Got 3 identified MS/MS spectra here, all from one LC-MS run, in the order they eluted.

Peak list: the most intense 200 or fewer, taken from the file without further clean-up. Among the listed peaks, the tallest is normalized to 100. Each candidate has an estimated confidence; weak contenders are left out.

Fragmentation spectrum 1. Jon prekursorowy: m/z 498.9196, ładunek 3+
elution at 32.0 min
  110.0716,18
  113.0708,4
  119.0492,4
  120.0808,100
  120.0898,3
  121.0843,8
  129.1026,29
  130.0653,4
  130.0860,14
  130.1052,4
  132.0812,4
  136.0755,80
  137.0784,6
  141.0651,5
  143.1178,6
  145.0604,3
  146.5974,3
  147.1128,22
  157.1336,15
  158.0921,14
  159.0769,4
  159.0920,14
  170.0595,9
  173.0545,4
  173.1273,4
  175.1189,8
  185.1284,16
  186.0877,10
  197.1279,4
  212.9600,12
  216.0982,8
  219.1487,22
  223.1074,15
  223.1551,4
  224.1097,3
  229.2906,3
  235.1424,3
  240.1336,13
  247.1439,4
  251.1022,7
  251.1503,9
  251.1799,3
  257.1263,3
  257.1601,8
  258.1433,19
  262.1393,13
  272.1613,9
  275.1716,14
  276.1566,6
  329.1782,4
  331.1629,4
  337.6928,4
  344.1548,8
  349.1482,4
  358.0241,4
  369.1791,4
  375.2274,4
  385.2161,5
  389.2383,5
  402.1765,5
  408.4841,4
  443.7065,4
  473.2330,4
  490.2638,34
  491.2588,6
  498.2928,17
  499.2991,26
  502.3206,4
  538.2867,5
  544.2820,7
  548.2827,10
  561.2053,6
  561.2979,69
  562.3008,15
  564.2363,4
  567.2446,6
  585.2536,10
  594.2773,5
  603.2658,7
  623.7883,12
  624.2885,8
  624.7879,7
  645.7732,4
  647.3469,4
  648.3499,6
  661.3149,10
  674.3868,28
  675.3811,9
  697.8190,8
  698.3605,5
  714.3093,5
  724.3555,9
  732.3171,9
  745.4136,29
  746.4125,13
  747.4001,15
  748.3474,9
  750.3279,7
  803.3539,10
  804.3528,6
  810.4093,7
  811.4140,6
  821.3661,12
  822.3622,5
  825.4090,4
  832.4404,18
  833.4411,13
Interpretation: EKQ[Deamidated]DTFALASQQK [0.95]
Mods: deamidation on Q3
Elemental formula: C64H103N17O24
Calculated mass: 1493.7362 Da
Mass error: +0.5 ppm
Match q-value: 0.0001
Explained peaks: 120.08 F immonium, 121.08 F immonium isotope, 129.10 y1-H2O, 130.09 y1-NH3, 130.11 y1-H2O isotope, 141.07 internal AS-H2O, 147.11 y1, 157.13 internal AL-CO, 159.08 internal AS, 185.13 internal AL, 216.10 internal SQ, 240.13 b2-H2O, 257.13 internal QQ, 257.16 y2-H2O, 258.14 b2, 272.16 internal LAS, 275.17 y2, 329.18 y6-NH3++, 337.69 y6++, 344.15 internal SQQ, 369.18 b3-H2O, 385.22 y3-H2O, 402.18 b7-H2O++, 473.23 y4-NH3, 490.26 y4, 544.28 y5-NH3, 561.30 y5, 562.30 y5 isotope, 585.25 b5-H2O, 603.27 b5, 674.39 y6, 732.32 b6-H2O, 745.41 y7, 746.41 y7 isotope, 750.33 b6, 803.35 b7-H2O, 804.35 b7-H2O isotope, 821.37 b7, 822.36 b7 isotope

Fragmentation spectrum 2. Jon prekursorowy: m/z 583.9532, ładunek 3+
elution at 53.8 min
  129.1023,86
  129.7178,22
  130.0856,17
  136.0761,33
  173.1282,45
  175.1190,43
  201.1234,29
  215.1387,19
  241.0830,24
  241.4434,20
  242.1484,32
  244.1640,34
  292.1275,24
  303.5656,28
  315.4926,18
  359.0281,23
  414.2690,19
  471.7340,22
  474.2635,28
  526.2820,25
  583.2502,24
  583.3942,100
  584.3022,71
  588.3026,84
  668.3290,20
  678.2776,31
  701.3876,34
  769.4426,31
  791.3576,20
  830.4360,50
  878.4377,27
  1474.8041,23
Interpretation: QYQEEIQELNEVAR as its M+1 isotope [0.99]
Mods: none
Elemental formula: C74H117N21O28
Calculated mass: 1747.8377 Da
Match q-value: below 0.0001
Explained peaks: 136.08 Y immonium, 175.12 y1, 292.13 b2, 474.26 y4, 588.30 y5, 678.28 b5, 701.39 y6, 791.36 b6, 830.44 y7

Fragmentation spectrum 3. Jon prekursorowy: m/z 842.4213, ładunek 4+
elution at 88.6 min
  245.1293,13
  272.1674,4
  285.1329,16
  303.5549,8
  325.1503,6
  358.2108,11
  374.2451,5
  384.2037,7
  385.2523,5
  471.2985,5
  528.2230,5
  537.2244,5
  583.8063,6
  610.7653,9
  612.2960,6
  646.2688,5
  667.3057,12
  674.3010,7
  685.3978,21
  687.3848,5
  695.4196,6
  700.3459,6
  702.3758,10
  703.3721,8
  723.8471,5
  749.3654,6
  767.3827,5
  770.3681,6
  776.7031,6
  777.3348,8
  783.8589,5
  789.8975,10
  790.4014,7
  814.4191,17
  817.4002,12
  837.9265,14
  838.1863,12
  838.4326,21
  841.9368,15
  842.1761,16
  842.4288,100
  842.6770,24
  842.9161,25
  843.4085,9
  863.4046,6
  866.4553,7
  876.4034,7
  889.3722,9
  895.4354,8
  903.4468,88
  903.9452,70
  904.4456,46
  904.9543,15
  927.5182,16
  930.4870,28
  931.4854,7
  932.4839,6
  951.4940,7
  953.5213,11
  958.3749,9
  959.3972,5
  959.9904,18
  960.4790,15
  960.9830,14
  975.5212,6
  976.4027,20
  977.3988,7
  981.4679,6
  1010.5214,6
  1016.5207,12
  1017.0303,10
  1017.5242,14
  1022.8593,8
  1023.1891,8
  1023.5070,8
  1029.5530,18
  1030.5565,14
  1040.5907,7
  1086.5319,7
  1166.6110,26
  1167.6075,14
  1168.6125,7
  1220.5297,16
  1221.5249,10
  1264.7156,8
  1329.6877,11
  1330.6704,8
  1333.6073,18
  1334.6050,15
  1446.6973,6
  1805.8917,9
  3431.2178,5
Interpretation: FHVDSSSESPFLILPMTFYHVLDETSPLR as its M+2 isotope [0.99]
Mods: none
Elemental formula: C155H230N36O46S
Calculated mass: 3363.6486 Da
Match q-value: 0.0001
Explained peaks: 245.13 internal PF, 285.13 b2, 358.21 internal PFL, 374.25 internal FLI, 384.20 b3, 385.25 y3, 471.30 internal PFLI, 528.22 b10-H2O++, 537.22 b10++, 583.81 y10++, 610.77 b11++, 667.31 b12++, 702.38 y6, 723.85 b13++, 777.33 internal PMTFYH, 817.40 y7, 889.37 b8, 903.45 y15++, 903.95 y15++ isotope, 904.45 y15++ 2nd isotope, 904.95 y15++ 3rd isotope, 930.49 y8, 931.49 y8 isotope, 932.48 y8 2nd isotope, 951.49 y16-NH3++, 958.37 b9-H2O, 959.99 y16++, 976.40 b9, 977.40 b9 isotope, 1016.52 y17++, 1017.03 y17++ isotope, 1017.52 y17++ 2nd isotope, 1029.55 y9, 1030.56 y9 isotope, 1166.61 y10, 1167.61 y10 isotope, 1168.61 y10 2nd isotope, 1220.53 b11, 1221.52 b11 isotope, 1329.69 y11, 1333.61 b12, 1334.61 b12 isotope, 1446.70 b13, 1805.89 y15

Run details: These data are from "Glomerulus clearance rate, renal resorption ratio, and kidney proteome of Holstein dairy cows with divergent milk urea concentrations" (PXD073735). The sample was sourced from Bos taurus. Sample conditions: strain: German Holstein; material: kidney cortex and medulla; medium: total mixed ration, 15% crude protein. Digestion: trypsin. Measurements were performed with Q Exactive HF as the instrument.